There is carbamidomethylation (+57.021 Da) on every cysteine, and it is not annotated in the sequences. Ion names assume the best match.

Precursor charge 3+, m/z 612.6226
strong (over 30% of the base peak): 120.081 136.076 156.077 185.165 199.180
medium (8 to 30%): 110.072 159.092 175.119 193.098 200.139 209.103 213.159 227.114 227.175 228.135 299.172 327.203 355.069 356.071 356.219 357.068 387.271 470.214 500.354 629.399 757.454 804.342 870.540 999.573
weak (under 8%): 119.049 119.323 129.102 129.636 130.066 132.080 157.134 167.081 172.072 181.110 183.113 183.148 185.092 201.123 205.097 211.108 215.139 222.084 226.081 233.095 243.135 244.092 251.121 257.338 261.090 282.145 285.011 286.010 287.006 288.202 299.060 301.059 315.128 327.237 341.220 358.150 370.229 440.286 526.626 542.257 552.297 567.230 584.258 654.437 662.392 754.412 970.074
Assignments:
156.077: y1 +H
227.114: y2 +A
470.214: y4 +GW
584.258: y5 +N
804.342: y7 +GY
213.159: b2 +VI
327.203: b3 +N
440.286: b4 +L
754.412: b7 +ANE
209.103: y2-H2O
567.230: y5-NH3
185.165: a2
172.072: internal-NG
200.139: internal-IN-CO
205.097: internal-FG
226.081: internal-NE-H2O
228.135: internal-IN
233.095: internal-EM-CO
244.092: internal-NE
261.090: internal-EM
299.172: internal-NLA
315.128: internal-ANE
341.220: internal-INL
358.150: internal-NGW
110.072: imm. H
120.081: imm. F
136.076: imm. Y
159.092: imm. W
Likeliest peptide: VINLANEMFGYNGWAH [99%]
Monoisotopic mass: 1834.8461 Da
Cleavages seen: 9 of 15
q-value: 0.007
From protein: DNA repair protein RAD52 homolog (RAD52, P43351)
Residues: 71-86
Organism: Homo sapiens
Precursor neutral mass: 1834.846 Da
Order not shown by the fragments: V1-I2, A5-E7, M8-F9, G10-Y11, G13-W14

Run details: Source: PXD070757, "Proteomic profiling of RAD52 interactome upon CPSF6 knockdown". In terms of species, the sample is from Homo sapiens. Sample details: strain: HEK293T; material: cells; treatment: RAD52-FLAG bait; extract: anti-FLAG immunoprecipitation. The peptides result from digestion with trypsin. The spectra come from Q Exactive, and fragmentation was by HCD.